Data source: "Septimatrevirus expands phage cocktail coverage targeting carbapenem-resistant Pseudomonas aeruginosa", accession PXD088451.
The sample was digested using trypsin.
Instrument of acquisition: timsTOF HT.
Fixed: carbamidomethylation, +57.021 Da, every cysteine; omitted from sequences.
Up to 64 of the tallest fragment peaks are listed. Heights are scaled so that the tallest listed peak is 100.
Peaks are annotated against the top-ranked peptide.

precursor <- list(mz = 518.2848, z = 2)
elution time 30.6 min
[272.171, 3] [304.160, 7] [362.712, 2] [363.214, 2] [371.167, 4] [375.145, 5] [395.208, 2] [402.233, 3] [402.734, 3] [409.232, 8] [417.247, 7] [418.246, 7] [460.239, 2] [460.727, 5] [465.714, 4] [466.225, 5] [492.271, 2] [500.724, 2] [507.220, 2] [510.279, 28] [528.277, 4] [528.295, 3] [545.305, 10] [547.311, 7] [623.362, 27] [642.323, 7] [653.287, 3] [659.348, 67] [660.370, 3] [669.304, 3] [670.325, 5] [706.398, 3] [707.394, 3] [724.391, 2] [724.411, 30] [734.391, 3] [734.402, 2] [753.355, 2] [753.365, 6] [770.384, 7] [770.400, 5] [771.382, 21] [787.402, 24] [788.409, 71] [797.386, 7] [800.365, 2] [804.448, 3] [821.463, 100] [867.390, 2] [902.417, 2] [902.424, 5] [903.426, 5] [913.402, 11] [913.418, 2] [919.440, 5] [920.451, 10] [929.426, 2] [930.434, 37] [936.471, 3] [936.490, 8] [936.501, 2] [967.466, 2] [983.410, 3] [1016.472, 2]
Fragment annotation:
  272.171 y2
  362.712 y6²⁺
  402.233 y7-H2O²⁺
  409.232 y3
  460.239 y8-NH3²⁺
  492.271 y4-H2O
  510.279 y4
  623.362 y5
  706.398 y6-H2O
  724.411 y6
  821.463 y7
  936.490 y8
Interpretation: VDPTLTHPR
Match confidence: confident
Molecular formula: C45H74N14O14; Theoretical neutral mass: 1034.5509 Da; Error: +4.0 ppm; Order not shown by the fragments: P8-R9
Probably co-isolated: NMQNQLER [z=2] - y2 304.160, y3 417.247, y4 545.305, y5 659.348, y6 787.402